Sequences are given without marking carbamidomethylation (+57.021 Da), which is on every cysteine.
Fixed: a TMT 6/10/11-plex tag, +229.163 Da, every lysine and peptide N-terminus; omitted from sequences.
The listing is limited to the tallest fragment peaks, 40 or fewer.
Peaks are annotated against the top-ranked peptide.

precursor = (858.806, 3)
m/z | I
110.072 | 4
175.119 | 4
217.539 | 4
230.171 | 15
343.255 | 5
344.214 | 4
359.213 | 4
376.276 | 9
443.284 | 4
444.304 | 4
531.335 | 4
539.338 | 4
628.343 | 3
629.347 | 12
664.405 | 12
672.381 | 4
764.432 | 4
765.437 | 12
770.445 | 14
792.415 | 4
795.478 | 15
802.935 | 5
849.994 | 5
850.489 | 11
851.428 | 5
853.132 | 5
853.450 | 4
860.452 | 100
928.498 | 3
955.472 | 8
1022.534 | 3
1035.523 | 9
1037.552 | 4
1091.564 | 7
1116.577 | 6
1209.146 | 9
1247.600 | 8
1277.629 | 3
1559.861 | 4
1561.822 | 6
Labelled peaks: 230.171 intact tag | 770.445 b(11)^2 | 664.405 b(9)^2 | 1035.523 y(10) | 1247.600 y(12) | 1116.577 y(20)^2 | 343.255 b(1) | 853.132 precursor-NH3^3 | 802.935 y(13)^2 | 175.119 y(1) | 531.335 b(3) | 444.304 b(2) | 1022.534 y(18)^2
First choice: LTSPAAAEKPDLAGYEAQGAR - strong, 90%
Molecular formula: C107[13C]8H186N28[15N]2O36
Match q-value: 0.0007
Protein match: G-protein-signaling modulator 1 (Gpsm1, Q9R080)
Organism: Rattus norvegicus

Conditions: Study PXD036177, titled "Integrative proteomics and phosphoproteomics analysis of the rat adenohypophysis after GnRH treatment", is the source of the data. Sample from Rattus norvegicus. The sample: material: adenohypophysis; multiplexed conditions: negative control and GnRH (gonadorelin) treated. The proteins were cleaved with trypsin. Spectra from Q Exactive HF, fragmentation method HCD.